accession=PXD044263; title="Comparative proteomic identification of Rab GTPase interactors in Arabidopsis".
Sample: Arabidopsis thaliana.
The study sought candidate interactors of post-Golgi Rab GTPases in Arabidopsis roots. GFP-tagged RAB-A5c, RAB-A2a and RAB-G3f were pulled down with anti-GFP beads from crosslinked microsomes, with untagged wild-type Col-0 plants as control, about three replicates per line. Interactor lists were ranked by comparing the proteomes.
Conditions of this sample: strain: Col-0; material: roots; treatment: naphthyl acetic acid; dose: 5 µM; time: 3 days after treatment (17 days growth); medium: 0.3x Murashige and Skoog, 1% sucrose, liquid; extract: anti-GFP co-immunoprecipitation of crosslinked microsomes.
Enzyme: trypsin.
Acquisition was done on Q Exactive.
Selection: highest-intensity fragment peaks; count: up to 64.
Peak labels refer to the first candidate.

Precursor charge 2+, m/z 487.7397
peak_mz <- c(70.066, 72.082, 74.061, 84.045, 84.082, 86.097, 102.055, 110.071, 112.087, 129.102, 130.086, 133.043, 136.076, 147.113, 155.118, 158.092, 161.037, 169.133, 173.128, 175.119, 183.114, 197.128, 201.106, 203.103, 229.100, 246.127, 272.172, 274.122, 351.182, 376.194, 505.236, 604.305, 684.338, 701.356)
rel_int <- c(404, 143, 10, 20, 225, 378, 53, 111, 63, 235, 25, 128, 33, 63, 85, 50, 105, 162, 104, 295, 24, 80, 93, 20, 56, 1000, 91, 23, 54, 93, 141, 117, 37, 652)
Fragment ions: [(175.119, "y(1)+"), (376.194, "y(3)+"), (505.236, "y(4)+"), (604.305, "y(5)+"), (701.356, "y(6)+"), (351.182, "y(6)++"), (274.122, "b(2)+"), (158.092, "y(1)-NH3+"), (684.338, "y(6)-NH3+"), (133.043, "a(1)+"), (246.127, "a(2)+"), (169.133, "internal PV-CO"), (197.128, "internal PV"), (70.066, "immonium P"), (72.082, "immonium V"), (84.045, "immonium E-H2O"), (86.097, "immonium L/I"), (102.055, "immonium E"), (112.087, "immonium R-NH3")]
Proposed peptide: C[Carbamidomethyl]IPVESNR (prob. 0.99)
Mods: carbamidomethylation on C1; Bond coverage: 5 of 7; Measured neutral mass: 973.465 Da; Residues whose order the peaks leave open: C1-I2, S6-N7